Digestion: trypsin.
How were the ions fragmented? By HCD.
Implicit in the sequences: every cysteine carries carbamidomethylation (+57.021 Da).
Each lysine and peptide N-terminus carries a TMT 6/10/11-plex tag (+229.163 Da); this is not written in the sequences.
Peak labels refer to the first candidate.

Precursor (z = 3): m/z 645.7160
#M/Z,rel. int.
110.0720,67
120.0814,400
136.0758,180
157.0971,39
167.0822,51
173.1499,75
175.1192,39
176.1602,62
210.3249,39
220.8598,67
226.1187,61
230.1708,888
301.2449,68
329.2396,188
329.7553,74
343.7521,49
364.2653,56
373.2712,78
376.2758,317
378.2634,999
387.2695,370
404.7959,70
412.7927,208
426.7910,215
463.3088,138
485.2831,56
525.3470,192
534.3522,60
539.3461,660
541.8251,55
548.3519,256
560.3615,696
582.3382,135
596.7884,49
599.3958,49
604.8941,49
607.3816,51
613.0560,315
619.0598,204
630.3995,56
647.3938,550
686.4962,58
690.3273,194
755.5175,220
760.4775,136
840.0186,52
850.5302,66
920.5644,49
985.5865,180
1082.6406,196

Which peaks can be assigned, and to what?
ion	m/z
y1	376.28
y2	463.31
y3	560.36
y4	647.39
y5	760.48
y7	985.59
y8	1082.64
y8++	541.83
b1	329.24
b2	686.50
b2++	343.75
b3-H3PO4	755.52
b3-H3PO4++	378.26
b4-H3PO4++	426.79
b6-H3PO4++	539.35
a1	301.24
parent-H3PO4+++	613.06
internal PQ	226.12
tag ion	230.17

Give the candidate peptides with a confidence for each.
VKS(+79.97)PPQISPSK
Match probability: 0.99

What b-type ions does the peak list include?
b1 and b2.